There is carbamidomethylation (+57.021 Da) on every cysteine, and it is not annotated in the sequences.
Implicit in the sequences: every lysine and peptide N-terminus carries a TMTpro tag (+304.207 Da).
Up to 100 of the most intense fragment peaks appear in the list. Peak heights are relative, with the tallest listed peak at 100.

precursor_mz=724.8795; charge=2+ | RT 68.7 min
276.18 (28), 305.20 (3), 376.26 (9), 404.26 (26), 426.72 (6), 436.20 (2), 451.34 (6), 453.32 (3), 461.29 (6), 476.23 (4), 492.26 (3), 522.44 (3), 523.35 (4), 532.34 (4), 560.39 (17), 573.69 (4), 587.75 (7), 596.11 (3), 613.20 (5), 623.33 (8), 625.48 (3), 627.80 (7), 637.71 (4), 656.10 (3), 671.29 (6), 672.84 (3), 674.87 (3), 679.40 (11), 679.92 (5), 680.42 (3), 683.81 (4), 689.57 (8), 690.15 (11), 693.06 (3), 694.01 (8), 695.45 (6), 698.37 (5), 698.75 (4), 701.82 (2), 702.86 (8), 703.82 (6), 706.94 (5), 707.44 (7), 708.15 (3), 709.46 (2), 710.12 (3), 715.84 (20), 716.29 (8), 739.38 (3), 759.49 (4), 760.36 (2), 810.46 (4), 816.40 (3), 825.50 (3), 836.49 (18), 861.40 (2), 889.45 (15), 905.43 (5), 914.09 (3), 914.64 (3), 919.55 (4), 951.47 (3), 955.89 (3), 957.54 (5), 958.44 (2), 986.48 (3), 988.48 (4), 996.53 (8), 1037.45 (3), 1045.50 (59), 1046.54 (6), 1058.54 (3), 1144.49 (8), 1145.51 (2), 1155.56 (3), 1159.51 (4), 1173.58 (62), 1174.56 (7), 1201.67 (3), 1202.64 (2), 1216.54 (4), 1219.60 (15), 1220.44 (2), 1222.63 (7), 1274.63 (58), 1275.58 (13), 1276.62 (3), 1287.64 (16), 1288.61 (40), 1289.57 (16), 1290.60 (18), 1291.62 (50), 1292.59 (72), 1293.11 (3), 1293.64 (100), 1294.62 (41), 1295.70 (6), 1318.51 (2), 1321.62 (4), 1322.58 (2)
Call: VGVYICYDR
Confidence in the match: 0.99
Modifications: only the fixed ones
Formula: C59[13C]7H102N14[15N]2O18S
Calculated monoisotopic mass: 1447.7454 Da
Error: -0.7 ppm
Bonds covered: 6 of 8
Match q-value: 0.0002
Measured neutral mass: 1447.744 Da
Order not fixed by the main ion series: Y4-I5, Y7-D8
Marked peaks: 453.32 -> y(3)+ | 613.20 -> y(4)+ | 889.45 -> y(6)+ | 988.48 -> y(7)+ | 1045.50 -> y(8)+ | 404.26 -> b(1)+ | 461.29 -> b(2)+ | 560.39 -> b(3)+ | 836.49 -> b(5)+ | 996.53 -> b(6)+ | 1274.63 -> b(8)+ | 376.26 -> a(1)+ | 532.34 -> a(3)+ | 695.45 -> a(4)+ | 715.84 -> parent-H2O++ | 1046.54 -> y(8)+ iso1 | 1275.58 -> b(8)+ iso1

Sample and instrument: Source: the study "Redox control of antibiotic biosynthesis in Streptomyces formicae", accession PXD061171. Material from Streptomyces formicae was analysed. Cleaved with trypsin. How were the spectra acquired? On Orbitrap Eclipse, using CID. MS2 resolution: low (0.5 m/z tolerance).